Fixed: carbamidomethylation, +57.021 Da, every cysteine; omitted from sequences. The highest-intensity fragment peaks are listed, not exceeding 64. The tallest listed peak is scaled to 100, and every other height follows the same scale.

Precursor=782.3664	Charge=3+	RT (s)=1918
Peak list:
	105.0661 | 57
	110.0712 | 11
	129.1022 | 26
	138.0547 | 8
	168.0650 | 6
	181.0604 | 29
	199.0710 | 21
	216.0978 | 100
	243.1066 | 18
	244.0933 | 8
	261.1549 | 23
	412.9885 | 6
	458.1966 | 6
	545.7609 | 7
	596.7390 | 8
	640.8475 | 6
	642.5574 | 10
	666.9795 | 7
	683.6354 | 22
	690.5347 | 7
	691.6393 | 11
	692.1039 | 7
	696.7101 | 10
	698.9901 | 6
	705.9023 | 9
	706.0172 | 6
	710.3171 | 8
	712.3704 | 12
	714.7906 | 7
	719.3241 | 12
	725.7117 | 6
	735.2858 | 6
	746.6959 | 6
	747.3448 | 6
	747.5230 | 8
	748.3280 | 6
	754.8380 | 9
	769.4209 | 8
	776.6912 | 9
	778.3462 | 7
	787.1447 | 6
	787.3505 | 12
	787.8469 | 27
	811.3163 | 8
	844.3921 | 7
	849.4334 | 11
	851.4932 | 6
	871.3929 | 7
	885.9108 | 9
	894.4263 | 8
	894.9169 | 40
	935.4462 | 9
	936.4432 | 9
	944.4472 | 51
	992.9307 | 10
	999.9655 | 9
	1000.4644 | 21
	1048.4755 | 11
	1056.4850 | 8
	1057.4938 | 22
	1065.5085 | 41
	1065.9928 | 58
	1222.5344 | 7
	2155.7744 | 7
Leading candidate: SQNQVTIHSQDQ[Deamidated]EHGHKENK
P(correct): 80%
Other candidates: SQNQVTIHSQ[Deamidated]DQEHGHKENK (prob. 20%)
These differ only in where the modification sits.
Protein: Semenogelin-2 (SEMG2, Q02383)
Location: 326-345
Organism: Homo sapiens
Measured neutral mass: 2344.077 Da
Matched peaks (top candidate): immonium H (110.07) | y1-H2O (129.10) | b2-NH3 (199.07) | b2 (216.10) | QN internal (243.11) | QD internal (244.09) | y2 (261.15) | b4 (458.20) | y12-H2O²⁺ (710.32) | y6 (712.37) | y12²⁺ (719.32) | parent-NH3³⁺ (776.69) | y13²⁺ (787.85) | y14²⁺ (844.39) | y7 (849.43) | y15-H2O²⁺ (885.91) | y15²⁺ (894.92) | y16-H2O²⁺ (935.45) | y16²⁺ (944.45) | y17-NH3²⁺ (999.97) | y17-NH3²⁺ M+1 (1000.46) | y18-H2O²⁺ (1056.49) | y18²⁺ (1065.51) | y10 (1222.53)

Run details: Organism(s): Homo sapiens. The enzyme used for digestion was trypsin. For these spectra the fragmentation method was HCD.